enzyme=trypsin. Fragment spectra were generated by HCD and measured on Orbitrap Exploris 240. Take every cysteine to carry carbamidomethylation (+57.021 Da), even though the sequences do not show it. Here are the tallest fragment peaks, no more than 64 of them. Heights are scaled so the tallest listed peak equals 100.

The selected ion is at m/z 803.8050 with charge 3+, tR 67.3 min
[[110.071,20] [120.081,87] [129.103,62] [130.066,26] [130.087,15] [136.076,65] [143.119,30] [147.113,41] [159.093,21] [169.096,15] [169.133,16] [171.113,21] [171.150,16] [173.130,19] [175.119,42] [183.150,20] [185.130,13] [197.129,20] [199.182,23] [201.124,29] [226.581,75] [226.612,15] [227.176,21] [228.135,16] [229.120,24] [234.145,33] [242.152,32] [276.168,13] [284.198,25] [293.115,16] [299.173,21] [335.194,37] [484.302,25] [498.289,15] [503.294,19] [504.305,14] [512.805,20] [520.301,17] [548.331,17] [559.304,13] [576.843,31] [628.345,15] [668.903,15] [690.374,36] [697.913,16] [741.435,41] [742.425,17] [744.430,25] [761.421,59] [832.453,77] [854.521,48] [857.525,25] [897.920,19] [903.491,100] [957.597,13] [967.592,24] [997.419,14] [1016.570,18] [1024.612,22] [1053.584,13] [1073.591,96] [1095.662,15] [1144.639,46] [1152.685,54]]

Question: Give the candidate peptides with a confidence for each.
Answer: KNQTGVIIIGAGLAGLAAANQLTSK
Confidence: high

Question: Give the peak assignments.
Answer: 129.103 [y1-H2O] | 130.087 [y1-NH3] | 143.119 [internal IG-CO] | 147.113 [y1] | 159.093 [y3-H2O 2+] | 171.113 [internal IG] | 185.130 [internal LA] | 199.182 [internal II-CO] | 227.176 [internal II] | 234.145 [y2] | 242.152 [internal QL] | 284.198 [internal IIG] | 299.173 [internal IGAG] | 335.194 [y3] | 484.302 [b9 2+] | 504.305 [b10-NH3 2+] | 512.805 [b10 2+] | 548.331 [b11 2+] | 559.304 [y5-NH3] | 576.843 [b12 2+] | 628.345 [b6] | 668.903 [b14 2+] | 690.374 [y6] | 741.435 [b7] | 761.421 [y7] | 832.453 [y8] | 854.521 [b8] | 903.491 [y9] | 967.592 [b9] | 1016.570 [y10] | 1024.612 [b10] | 1073.591 [y11] | 1095.662 [b11] | 1144.639 [y12] | 1152.685 [b12]

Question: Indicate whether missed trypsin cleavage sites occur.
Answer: 1 in total, after K1.

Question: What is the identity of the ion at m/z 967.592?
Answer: Ion b9 is the peak at m/z 967.592: the first 9 residues (KNQTGVIII), charge 1+.